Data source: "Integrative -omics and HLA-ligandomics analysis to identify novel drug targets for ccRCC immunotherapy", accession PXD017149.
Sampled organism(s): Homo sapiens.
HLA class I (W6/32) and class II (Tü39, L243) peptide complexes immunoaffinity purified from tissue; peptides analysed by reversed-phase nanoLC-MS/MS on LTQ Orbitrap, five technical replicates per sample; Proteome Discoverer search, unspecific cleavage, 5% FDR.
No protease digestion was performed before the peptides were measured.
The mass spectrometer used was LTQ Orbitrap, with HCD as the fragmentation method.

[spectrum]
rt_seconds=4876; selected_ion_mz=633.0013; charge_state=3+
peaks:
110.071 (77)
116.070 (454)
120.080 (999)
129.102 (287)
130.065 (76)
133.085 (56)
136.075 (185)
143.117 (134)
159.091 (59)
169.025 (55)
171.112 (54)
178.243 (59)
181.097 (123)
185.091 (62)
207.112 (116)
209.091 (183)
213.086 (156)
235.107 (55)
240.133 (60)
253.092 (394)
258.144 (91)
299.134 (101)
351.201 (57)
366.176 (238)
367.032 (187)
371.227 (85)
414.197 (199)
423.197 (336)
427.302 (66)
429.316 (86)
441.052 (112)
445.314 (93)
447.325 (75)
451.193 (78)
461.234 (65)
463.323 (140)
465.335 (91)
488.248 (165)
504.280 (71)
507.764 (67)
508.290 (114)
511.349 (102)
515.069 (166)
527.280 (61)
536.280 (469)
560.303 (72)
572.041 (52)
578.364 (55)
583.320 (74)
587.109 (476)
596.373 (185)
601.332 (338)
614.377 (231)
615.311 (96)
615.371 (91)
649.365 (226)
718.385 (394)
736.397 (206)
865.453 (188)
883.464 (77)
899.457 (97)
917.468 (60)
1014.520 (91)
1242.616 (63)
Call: DHIGIISFPDFKIPSNP - confident, 99%
Elemental formula: C89H133N21O25; Calculated monoisotopic mass: 1895.9781 Da; Precursor mass error: +2.1 ppm; Intensity explained: 60%; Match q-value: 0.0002; Source protein: Complement C5 (C5, P01031); Precursor neutral mass: 1895.982 Da; Order taken from the database: D1-H2, D10-F11, P14-N16
Ions assigned:
* 110.071 = imm. H
* 116.070 = y1
* 120.080 = imm. F
* 143.117 = internal IG-CO
* 171.112 = internal IG
* 185.091 = internal PS
* 207.112 = internal SF-CO
* 213.086 = y2-NH3
* 235.107 = internal SF
* 253.092 = b2
* 299.134 = y3-H2O
* 366.176 = b3
* 371.227 = internal GIIS
* 414.197 = y4
* 423.197 = b4
* 488.248 = internal PDFK
* 504.280 = internal DFKI
* 507.764 = y9²⁺
* 527.280 = y5
* 536.280 = b5
* 601.332 = internal PDFKI
* 649.365 = b6
* 718.385 = b7-H2O
* 736.397 = b7
* 865.453 = b8-H2O
* 883.464 = b8
* 899.457 = y8-H2O
* 917.468 = y8
* 1014.520 = y9
* 1242.616 = b11